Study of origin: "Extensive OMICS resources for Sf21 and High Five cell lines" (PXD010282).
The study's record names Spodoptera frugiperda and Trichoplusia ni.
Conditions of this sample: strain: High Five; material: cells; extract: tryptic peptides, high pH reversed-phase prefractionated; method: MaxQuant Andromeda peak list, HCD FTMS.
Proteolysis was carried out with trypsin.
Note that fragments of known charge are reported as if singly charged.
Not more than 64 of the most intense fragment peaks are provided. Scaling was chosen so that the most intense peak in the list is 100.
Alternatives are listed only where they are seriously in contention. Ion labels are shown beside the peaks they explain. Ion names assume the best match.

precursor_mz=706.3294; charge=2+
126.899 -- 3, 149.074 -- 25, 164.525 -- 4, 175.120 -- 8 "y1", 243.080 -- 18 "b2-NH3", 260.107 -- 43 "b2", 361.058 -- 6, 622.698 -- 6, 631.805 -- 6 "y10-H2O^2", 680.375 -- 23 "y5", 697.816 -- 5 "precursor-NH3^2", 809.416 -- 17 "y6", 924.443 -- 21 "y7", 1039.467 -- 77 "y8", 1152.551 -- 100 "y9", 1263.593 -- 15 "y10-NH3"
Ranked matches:
- MQIDDEYQTLR: 0.99
Modifications: none; Bond coverage: 6 of 10; Protein match: Ecto-NOX disulfide-thiol exchanger 2-like (LOC113500355, A0A7E5W8F7); Residues: 414-424; Precursor neutral mass: 1410.644 Da